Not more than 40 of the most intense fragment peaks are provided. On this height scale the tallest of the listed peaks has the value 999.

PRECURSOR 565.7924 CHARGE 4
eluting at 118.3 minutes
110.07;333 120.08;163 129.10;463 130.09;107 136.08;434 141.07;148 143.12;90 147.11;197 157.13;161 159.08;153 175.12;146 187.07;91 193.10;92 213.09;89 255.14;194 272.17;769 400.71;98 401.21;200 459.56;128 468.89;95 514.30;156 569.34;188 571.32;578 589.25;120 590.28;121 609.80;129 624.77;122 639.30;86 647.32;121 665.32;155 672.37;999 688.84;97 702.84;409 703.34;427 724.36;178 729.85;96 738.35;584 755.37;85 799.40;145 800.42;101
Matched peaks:
110.07 immonium H
120.08 immonium F
141.07 internal TG-H2O
159.08 internal TG
175.12 y1
255.14 y2-NH3
272.17 y2
401.21 y3
468.89 b12+++
514.30 y4
571.32 y5
590.28 b10++
672.37 y6
702.84 b12++
703.34 b12++ isotope
729.85 b13-NH3++
738.35 b13++
Potential peptides:
- KVHFDTQEHGPQAITGLEPR: good
Calculated monoisotopic mass: 2259.1396 Da | Mass error: +0.4 ppm | Taxon: Homo sapiens | Residues the ladder does not order: K1-G10, P11-Q12

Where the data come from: Sample: Homo sapiens. Recorded for this sample: material: ejaculated spermatozoa. The proteins were cleaved with trypsin. Fragmentation: HCD.